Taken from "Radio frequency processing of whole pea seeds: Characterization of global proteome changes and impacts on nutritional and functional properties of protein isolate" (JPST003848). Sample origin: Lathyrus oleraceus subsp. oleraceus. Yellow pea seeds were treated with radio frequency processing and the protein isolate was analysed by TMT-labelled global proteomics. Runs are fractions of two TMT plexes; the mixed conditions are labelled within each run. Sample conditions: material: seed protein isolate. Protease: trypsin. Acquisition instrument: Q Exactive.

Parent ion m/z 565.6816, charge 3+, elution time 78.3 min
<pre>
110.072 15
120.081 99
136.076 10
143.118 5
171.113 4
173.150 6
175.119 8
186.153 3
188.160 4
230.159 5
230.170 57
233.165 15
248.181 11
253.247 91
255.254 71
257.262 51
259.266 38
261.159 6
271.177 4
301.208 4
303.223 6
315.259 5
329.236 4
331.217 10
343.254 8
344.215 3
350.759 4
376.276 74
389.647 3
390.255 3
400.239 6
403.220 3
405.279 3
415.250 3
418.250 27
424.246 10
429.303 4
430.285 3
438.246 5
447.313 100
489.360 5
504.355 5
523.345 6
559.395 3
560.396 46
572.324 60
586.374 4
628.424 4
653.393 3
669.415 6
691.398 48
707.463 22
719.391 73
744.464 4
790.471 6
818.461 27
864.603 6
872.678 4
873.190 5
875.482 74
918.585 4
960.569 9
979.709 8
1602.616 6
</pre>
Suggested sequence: (+229.16)-TSPGFVGLFLAK(+229.16) (confidence 0.99)
Molecular formula: C76[13C]8H133N15[15N]2O19
Precursor error: +3.4 ppm
Share of listed intensity explained: 63%
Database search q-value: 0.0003
Protein: xanthine dehydrogenase (KIW84_057904, A0A9D4X7D8)
Neutral mass: 1694.023 Da
Residues the ladder does not order: P3-G4
Interpreted peaks: imm(F) at 120.08, GL-CO internal at 143.12, GL internal at 171.11, intact tag at 230.17, LF-CO internal at 233.17, LF internal at 261.16, a1 at 303.22, b1 at 331.22, y1 at 376.28, a2 at 390.26, b2-H2O at 400.24, b2 at 418.25, y2-H2O at 429.30, y2-NH3 at 430.29, y2 at 447.31, y3 at 560.40, b4 at 572.32, a5 at 691.40, y4 at 707.46, b5 at 719.39, a6 at 790.47, b6 at 818.46, b7 at 875.48